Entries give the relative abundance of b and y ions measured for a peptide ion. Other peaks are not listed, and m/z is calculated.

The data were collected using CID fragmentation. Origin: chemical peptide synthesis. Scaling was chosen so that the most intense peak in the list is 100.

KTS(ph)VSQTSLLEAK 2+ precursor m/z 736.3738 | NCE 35
[218.150,17] = y2;[230.150,8] = b2;[347.193,14] = y3
[356.157,3] = b6^2+;[381.224,19] = y7^2+;[397.148,6] = b3
[406.681,2] = b7^2+;[445.253,1] = y8^2+;[450.197,3] = b8^2+
[460.277,17] = y4;[496.217,3] = b4;[538.303,2] = y10^2+
[563.281,2] = b10^2+;[573.361,14] = y5;[583.249,9] = b5
[627.802,3] = b11^2+;[660.393,28] = y6;[663.321,7] = b12^2+
[672.326,33] = y12^2+;[711.307,16] = b6;[761.440,29] = y7
[812.355,5] = b7;[889.499,19] = y8;[899.387,3] = b8
[976.531,100] = y9;[1012.471,6] = b9;[1075.599,48] = y10
[1125.555,16] = b10;[1242.598,15] = y11;[1254.598,27] = b11
[1325.635,14] = b12;[1343.645,13] = y12

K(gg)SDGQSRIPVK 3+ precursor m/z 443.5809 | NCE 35
[147.113,12] = y1;[246.181,2] = y2;[251.616,1] = b4^2+
[315.646,1] = b5^2+;[330.177,8] = b2;[343.234,10] = y3
[350.229,2] = y6^2+;[359.162,1] = b6^2+;[414.259,5] = y7^2+
[437.212,24] = b7^2+;[456.318,4] = y4;[493.754,19] = b8^2+
[500.283,69] = y9^2+;[502.226,2] = b4;[542.281,17] = b9^2+
[543.799,79] = y10^2+;[591.815,100] = b10^2+;[612.419,2] = y5
[699.451,3] = y6;[873.417,1] = b7;[884.531,2] = y8
[986.501,3] = b8

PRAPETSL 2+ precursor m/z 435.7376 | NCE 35
[132.102,18] = y1;[219.134,59] = y2;[254.161,64] = b2
[320.182,19] = y3;[325.198,31] = b3;[326.674,2] = b6^2+
[370.190,51] = b7^2+;[422.251,3] = b4;[546.277,28] = y5
[551.294,37] = b5;[617.314,45] = y6;[652.341,91] = b6
[739.373,100] = b7

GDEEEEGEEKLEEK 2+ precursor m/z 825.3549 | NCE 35
[276.155,24] = y2;[302.098,9] = b3;[405.198,11] = y3
[431.141,15] = b4;[481.245,7] = y8^2+;[518.282,30] = y4
[545.767,15] = y9^2+;[560.183,13] = b5;[566.717,2] = b10^2+
[610.288,25] = y10^2+;[623.260,6] = b11^2+;[646.377,27] = y5
[674.809,42] = y11^2+;[687.781,6] = b12^2+;[689.226,39] = b6
[739.331,64] = y12^2+;[746.247,14] = b7;[752.302,8] = b13^2+
[775.420,52] = y6;[796.844,77] = y13^2+;[875.290,13] = b8
[904.462,19] = y7;[961.484,100] = y8;[1004.333,13] = b9
[1090.526,55] = y9;[1132.428,4] = b10;[1219.569,44] = y10
[1245.512,38] = b11;[1348.611,6] = y11;[1374.554,56] = b12
[1503.597,31] = b13

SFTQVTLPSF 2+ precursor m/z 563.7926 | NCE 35
[166.086,10] = y1;[235.108,3] = b2;[253.118,9] = y2
[336.155,3] = b3;[350.171,95] = y3;[463.255,82] = y4
[464.214,23] = b4;[563.282,2] = b5;[663.371,11] = y6
[664.330,100] = b6;[777.414,44] = b7;[874.467,4] = b8
[892.477,1] = y8;[961.499,18] = b9

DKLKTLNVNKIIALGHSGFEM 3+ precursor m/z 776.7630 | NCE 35
[243.158,2] = b4^2+;[244.129,2] = b2;[279.101,2] = y2
[293.682,1] = b5^2+;[354.145,7] = y6^2+;[357.213,7] = b3
[426.169,2] = y3;[439.197,2] = y8^2+;[485.308,6] = b4
[513.801,2] = b9^2+;[531.258,2] = y10^2+;[570.223,11] = y5
[577.848,29] = b10^2+;[586.356,5] = b5;[587.800,11] = y11^2+
[634.390,51] = b11^2+;[651.847,4] = y12^2+;[690.932,73] = b12^2+
[699.440,39] = b6;[707.282,9] = y6;[708.869,7] = y13^2+
[726.451,88] = b13^2+;[758.403,13] = y14^2+;[764.303,39] = y7
[782.993,21] = b14^2+;[811.504,8] = b15^2+;[813.483,6] = b7
[815.424,5] = y15^2+;[871.967,6] = y16^2+;[877.387,28] = y8
[880.033,25] = b16^2+;[912.551,26] = b8;[922.490,21] = y17^2+
[923.549,14] = b17^2+;[948.424,60] = y9;[952.060,14] = b18^2+
[986.538,20] = y18^2+;[1025.594,64] = b19^2+;[1026.594,25] = b9
[1043.080,31] = y19^2+;[1061.508,60] = y10;[1090.115,100] = b20^2+
[1154.689,6] = b10;[1174.593,24] = y11;[1267.773,2] = b11
[1302.688,1] = y12

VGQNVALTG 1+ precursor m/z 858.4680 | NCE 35
[285.156,9] = b3;[399.199,10] = b4;[498.267,30] = b5
[569.304,34] = b6;[574.320,2] = y6;[682.388,100] = b7
[702.378,3] = y7;[783.436,74] = b8

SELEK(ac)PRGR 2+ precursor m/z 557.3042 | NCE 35
[175.119,3] = y1;[217.082,12] = b2;[232.140,7] = y2
[243.151,5] = y4^2+;[328.204,66] = y5^2+;[330.166,5] = b3
[392.725,3] = y6^2+;[449.267,100] = y7^2+;[459.209,5] = b4
[470.248,2] = b8^2+;[485.294,14] = y4;[513.788,3] = y8^2+
[629.314,4] = b5;[655.400,5] = y5;[784.442,3] = y6
[882.468,5] = b7;[897.526,1] = y7;[939.489,4] = b8

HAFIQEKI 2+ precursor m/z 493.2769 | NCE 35
[209.103,47] = b2;[259.153,1] = y4^2+;[260.197,14] = y2
[299.161,1] = b5^2+;[356.172,15] = b3;[363.682,2] = b6^2+
[389.239,9] = y3;[427.730,14] = b7^2+;[469.256,28] = b4
[517.298,5] = y4;[597.314,44] = b5;[630.382,15] = y5
[726.357,100] = b6;[777.451,60] = y6;[848.488,23] = y7
[854.452,16] = b7

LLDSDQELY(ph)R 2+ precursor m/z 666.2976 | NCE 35
[227.175,13] = b2;[342.202,12] = b3;[394.671,2] = y5^2+
[418.149,35] = y2;[429.234,7] = b4;[452.184,3] = y6^2+
[495.700,4] = y7^2+;[531.233,27] = y3;[544.261,39] = b5
[553.214,34] = y8^2+;[609.756,28] = y9^2+;[660.275,5] = y4
[672.320,5] = b6;[788.334,13] = y5;[801.362,11] = b7
[903.361,20] = y6;[914.447,10] = b8;[990.393,36] = y7
[1105.420,100] = y8;[1157.476,14] = b9;[1218.504,3] = y9

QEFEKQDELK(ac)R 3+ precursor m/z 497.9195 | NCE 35
[173.116,2] = y2^2+;[175.119,8] = y1;[229.658,9] = y3^2+
[258.108,7] = b2;[294.179,4] = y4^2+;[345.224,43] = y2
[351.693,7] = y5^2+;[395.690,3] = b6^2+;[405.177,5] = b3
[415.722,12] = y6^2+;[453.204,6] = b7^2+;[458.309,66] = y3
[479.769,71] = y7^2+;[517.725,7] = b8^2+;[534.219,4] = b4
[544.291,46] = y8^2+;[574.267,1] = b9^2+;[587.351,28] = y4
[617.825,100] = y9^2+;[659.320,1] = b10^2+;[662.314,7] = b5
[682.346,6] = y10^2+;[702.378,23] = y5;[830.437,2] = y6
[1147.527,2] = b9

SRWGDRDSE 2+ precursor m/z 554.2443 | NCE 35
[235.092,3] = y2;[244.140,8] = b2;[350.119,2] = y3
[379.688,5] = b6^2+;[430.220,3] = b3;[437.202,100] = b7^2+
[480.718,13] = b8^2+;[487.241,2] = b4;[506.221,37] = y4
[510.728,6] = y8^2+;[602.268,41] = b5;[621.247,1] = y5
[678.269,11] = y6;[864.348,22] = y7

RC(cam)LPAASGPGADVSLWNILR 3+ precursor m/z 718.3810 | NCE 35
[288.203,18] = y2;[299.660,1] = b5^2+;[317.139,1] = b2
[335.179,1] = b6^2+;[378.695,1] = b7^2+;[401.287,10] = y3
[407.205,2] = b8^2+;[407.750,1] = y6^2+;[430.223,11] = b3
[451.266,1] = y7^2+;[455.732,4] = b9^2+;[484.243,12] = b10^2+
[500.801,4] = y8^2+;[515.330,61] = y4;[519.761,24] = b11^2+
[527.276,1] = b4;[558.314,3] = y9^2+;[577.275,42] = b12^2+
[593.833,4] = y10^2+;[598.313,10] = b5;[622.343,2] = y11^2+
[626.809,58] = b13^2+;[669.350,22] = b6;[670.325,72] = b14^2+
[699.380,17] = y13^2+;[701.409,97] = y5;[726.867,9] = b15^2+
[742.896,9] = y14^2+;[756.382,13] = b7;[778.415,4] = y15^2+
[813.404,26] = b8;[814.493,35] = y6;[819.906,89] = b16^2+
[862.460,11] = y17^2+;[876.928,21] = b17^2+;[901.525,70] = y7
[910.456,2] = b9;[919.002,2] = y18^2+;[933.470,69] = b18^2+
[967.478,3] = b10;[990.012,100] = b19^2+;[1000.594,15] = y8
[1038.515,3] = b11;[1115.621,20] = y9;[1153.542,4] = b12
[1186.658,4] = y10;[1243.679,1] = y11;[1252.610,1] = b13
[1340.732,2] = y12

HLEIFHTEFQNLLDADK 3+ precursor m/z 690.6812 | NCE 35
[224.606,1] = y4^2+;[251.150,31] = b2;[262.140,6] = y2
[333.177,25] = y3;[380.193,5] = b3;[389.206,20] = b6^2+
[439.730,25] = b7^2+;[448.204,21] = y4;[493.277,8] = b4
[504.251,31] = b8^2+;[532.275,4] = y9^2+;[561.288,19] = y5
[577.785,26] = b9^2+;[640.345,25] = b5;[641.814,29] = b10^2+
[647.320,11] = y11^2+;[674.372,12] = y6;[698.836,24] = b11^2+
[715.849,13] = y12^2+;[755.378,44] = b12^2+;[777.404,21] = b6
[788.415,29] = y7;[789.383,24] = y13^2+;[811.920,23] = b13^2+
[845.925,18] = y14^2+;[869.433,50] = b14^2+;[878.452,3] = b7
[904.952,7] = b15^2+;[910.447,100] = y15^2+;[916.473,17] = y8
[962.465,32] = b16^2+;[966.989,65] = y16^2+;[1007.495,7] = b8
[1063.542,44] = y9;[1154.563,4] = b9;[1192.584,18] = y10
[1282.621,2] = b10;[1293.632,17] = y11